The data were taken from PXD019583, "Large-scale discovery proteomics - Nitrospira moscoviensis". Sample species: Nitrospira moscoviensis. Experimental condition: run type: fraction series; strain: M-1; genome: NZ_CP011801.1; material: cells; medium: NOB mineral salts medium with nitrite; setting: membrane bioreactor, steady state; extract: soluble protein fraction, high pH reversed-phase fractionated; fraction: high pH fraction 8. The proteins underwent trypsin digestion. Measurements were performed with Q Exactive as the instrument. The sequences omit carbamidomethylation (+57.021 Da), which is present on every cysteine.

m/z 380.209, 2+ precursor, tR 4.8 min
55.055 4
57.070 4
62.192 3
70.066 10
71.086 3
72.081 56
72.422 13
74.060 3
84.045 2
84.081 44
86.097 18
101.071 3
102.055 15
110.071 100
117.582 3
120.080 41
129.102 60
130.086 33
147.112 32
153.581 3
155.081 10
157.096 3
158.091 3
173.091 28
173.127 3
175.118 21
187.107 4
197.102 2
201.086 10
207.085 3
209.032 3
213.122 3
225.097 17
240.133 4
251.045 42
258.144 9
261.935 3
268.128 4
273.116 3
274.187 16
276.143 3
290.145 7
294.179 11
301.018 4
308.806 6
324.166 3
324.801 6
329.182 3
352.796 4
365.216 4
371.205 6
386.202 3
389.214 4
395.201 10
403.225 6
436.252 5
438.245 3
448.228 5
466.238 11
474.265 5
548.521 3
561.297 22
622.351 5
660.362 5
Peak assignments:
147.11	y1
294.18	y2
365.22	y3
436.25	y4
622.35	y6
225.10	b2
324.17	b3
395.20	b4
466.24	b5
129.10	y1-H2O
130.09	y1-NH3
207.09	b2-H2O
448.23	b5-H2O
197.10	a2
438.25	a5
371.21	prec-H2O(2+)
187.11	internal SV
240.13	internal SVA-H2O
258.14	internal SVA
290.15	internal AAF
329.18	internal SVAA
389.21	internal VAAF
72.08	imm. V
84.08	imm. K-NH3
110.07	imm. H
120.08	imm. F
Match: HSVAAFK [99%]
Modifications: none
Chemical formula: C35H54N10O9
Matched intensity: 62%
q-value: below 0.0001
Order not fixed by the main ion series: none